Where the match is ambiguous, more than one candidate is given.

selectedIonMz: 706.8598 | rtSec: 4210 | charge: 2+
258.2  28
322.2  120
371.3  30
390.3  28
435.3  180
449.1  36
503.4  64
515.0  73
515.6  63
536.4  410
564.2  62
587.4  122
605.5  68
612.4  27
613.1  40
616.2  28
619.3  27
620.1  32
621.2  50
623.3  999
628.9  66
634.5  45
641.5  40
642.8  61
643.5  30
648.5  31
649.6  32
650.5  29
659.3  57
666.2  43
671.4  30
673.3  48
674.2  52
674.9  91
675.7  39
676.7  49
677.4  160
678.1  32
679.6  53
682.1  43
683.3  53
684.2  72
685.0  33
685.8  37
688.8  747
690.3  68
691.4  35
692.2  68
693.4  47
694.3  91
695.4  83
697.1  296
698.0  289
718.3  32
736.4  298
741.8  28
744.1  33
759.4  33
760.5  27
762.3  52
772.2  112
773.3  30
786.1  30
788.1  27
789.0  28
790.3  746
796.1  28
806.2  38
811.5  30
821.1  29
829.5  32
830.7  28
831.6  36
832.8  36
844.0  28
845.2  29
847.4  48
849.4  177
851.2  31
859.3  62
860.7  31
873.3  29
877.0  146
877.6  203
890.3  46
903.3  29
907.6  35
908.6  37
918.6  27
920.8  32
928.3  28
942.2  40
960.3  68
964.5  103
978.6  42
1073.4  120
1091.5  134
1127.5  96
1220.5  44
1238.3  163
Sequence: GVEYDLLSTLM[Oxidation]R (99%)
Modifications: oxidation on M11
Chemical formula: C61H101N15O21S
Precursor mass error: +2.4 ppm
Backbone bonds with an ion: 8 of 11
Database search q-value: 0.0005
Order not fixed by the main ion series: G1-E3, M11-R12
Peak annotations: 258.2 is a3, 322.2 is y2, 435.3 is y3, 449.1 is b4, 536.4 is y4, 564.2 is b5, 623.3 is y5, 659.3 is b6-H2O, 677.4 is b6, 736.4 is y6, 772.2 is b7-H2O, 773.3 is b7-H2O iso1, 790.3 is b7, 831.6 is y7-H2O, 849.4 is y7, 877.6 is b8, 964.5 is y8, 978.6 is b9, 1073.4 is b10-H2O, 1091.5 is b10, 1127.5 is y9

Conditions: This one is from Magallana gigas. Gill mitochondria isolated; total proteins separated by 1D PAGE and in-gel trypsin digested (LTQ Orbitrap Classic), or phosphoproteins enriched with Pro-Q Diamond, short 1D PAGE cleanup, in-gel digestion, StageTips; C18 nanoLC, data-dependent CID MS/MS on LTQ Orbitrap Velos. Sample conditions: material: gill mitochondria. Peptides were produced with trypsin as the protease. The fragmentation method was CID. Expect fragment mass errors of up to 0.5 m/z.